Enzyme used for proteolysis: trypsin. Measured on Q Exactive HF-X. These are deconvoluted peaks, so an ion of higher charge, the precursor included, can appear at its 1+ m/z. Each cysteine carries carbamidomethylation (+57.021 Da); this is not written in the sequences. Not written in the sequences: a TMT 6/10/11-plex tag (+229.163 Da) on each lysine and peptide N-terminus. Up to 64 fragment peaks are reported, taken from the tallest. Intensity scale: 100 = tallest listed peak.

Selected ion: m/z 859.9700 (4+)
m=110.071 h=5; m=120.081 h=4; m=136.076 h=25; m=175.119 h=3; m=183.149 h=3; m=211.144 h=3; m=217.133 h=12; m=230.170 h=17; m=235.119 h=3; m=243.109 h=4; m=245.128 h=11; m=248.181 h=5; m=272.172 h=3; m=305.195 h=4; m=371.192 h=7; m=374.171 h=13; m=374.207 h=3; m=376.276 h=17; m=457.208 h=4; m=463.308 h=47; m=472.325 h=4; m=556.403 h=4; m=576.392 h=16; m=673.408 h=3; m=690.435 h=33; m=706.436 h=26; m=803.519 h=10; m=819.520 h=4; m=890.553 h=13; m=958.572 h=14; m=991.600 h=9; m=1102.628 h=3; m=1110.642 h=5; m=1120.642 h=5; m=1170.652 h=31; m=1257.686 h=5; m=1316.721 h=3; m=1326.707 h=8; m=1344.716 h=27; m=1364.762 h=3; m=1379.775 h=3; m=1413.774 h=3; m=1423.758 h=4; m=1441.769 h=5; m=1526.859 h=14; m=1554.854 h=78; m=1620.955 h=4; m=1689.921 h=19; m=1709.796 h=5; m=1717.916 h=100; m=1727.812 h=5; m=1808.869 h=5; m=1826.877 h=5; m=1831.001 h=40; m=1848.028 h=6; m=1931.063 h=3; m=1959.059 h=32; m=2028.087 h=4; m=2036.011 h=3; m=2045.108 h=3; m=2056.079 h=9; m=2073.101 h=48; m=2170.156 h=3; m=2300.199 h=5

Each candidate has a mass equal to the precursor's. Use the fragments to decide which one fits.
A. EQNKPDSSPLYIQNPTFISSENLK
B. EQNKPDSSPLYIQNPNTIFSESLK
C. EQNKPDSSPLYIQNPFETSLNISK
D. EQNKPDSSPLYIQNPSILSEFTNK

The answer is C. Looking at matched b and y ions, we get 13 for A, 14 for B, 20 for C and 14 for D.

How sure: very strong, 99%
Peak labels: b11 at 1717.916, b10 at 1554.854, b14 at 2073.101, y2 at 463.308, b12 at 1831.001, y4 at 690.435, b13 at 1959.059, b6 at 1170.652, b8 at 1344.716, imm Y at 136.076, a11 at 1689.921, intact tag at 230.170, y1 at 376.276, y3 at 576.392, b4 at 958.572, a10 at 1526.859, y6 at 890.553, internal PFE at 374.171, internal PF-CO at 217.133, internal PF at 245.128, y5 at 803.519, y7 at 991.600, b14-NH3 at 2056.079, b8-H2O at 1326.707, b16-NH3 at 2300.199, b7 at 1257.686, y8 at 1120.642, b9 at 1441.769, internal QN at 243.109, imm F at 120.081, b9-H2O at 1423.758, internal PL at 211.144, a8 at 1316.721, internal PL-CO at 183.149, internal PLY at 374.207, b15 at 2170.156, y4-NH3 at 673.408, a13 at 1931.063, y10 at 1364.762, a14 at 2045.108, y8-H2O at 1102.628, a9 at 1413.774